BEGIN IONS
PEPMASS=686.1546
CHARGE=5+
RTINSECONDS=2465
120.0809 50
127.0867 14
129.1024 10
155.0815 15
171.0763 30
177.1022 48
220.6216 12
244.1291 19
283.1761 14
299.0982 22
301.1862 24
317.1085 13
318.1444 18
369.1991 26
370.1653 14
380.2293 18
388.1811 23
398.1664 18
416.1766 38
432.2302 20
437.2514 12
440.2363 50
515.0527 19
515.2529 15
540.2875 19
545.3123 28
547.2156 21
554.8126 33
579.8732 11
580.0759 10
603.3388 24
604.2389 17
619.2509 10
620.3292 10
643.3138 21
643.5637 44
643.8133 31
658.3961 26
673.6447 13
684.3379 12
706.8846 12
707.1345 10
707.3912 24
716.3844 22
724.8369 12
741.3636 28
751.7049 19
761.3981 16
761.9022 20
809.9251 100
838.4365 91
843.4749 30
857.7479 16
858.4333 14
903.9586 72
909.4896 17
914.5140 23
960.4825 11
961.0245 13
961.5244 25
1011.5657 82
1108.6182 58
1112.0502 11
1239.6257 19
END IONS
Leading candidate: GDSGVMGPPGKPGPSGQPGRPGPPGPPPAGQLIMGPK - 0.90
Modified residues: none | Theoretical neutral mass: 3425.7336 Da | Cleavages seen: 15 of 36 | From protein: Acetylcholinesterase collagenic tail peptide (COLQ, Q9Y215) | Residues: 243-279 | Observed mass: 3425.737 Da | Residues whose order the peaks leave open: G1-G4, P9-Q17, P18-G25, G30-Q31, G35-K37
Fragment ions:
- 301.1862: y3
- 432.2302: y4
- 545.3123: y5
- 658.3961: y6
- 843.4749: y8
- 914.5140: y9
- 1011.5657: y10
- 1108.6182: y11
- 554.8126: y11++
- 603.3388: y12++
- 961.0245: y20++
- 909.4896: y29+++
- 317.1085: b4
- 416.1766: b5
- 547.2156: b6
- 604.2389: b7
- 741.3636: b25+++
- 129.1024: y1-H2O
- 283.1761: y3-H2O
- 299.0982: b4-H2O
- 398.1664: b5-H2O
- 388.1811: a5
- 244.1291: int. SGV
- 380.2293: int. PPGK
- 437.2514: int. PGKPG
- 961.5244: y20++ M+1

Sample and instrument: Material from Homo sapiens was analysed. Proteolytic enzyme: trypsin. Dissociation method: HCD.